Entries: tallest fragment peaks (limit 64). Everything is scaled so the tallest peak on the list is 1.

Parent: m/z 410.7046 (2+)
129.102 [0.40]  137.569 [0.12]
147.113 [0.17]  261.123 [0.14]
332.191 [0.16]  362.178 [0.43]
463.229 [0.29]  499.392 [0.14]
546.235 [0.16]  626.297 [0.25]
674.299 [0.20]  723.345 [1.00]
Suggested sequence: PPYMGQK
Reliability: 99%
Monoisotopic mass: 819.3949 Da
Precursor error: -0.3 ppm
Intensity explained: 92%
Bond coverage: 6 of 6
Protein match: Glucose-1-phosphate adenylyltransferase (glgC, A0A4P9C7X1)
Location: 88-94
Fragment ions:
mz,ion
129.102,y1-H2O
147.113,y1
261.123,internal PY
332.191,y3
362.178,y6^2+
463.229,y4
546.235,b5
626.297,y5
674.299,b6
723.345,y6

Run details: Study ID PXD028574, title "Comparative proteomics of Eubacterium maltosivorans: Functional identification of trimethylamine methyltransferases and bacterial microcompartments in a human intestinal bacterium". Organism(s): Eubacterium maltosivorans. Recorded for this sample: material: cells; medium: basal medium with 2.5 g/L peptone and 2.5 g/L yeast extract; treatment: betaine; dose: 20 mM; time: late exponential phase. The digesting enzyme was trypsin. MS2 spectra: HCD, acquired on Orbitrap Exploris 480.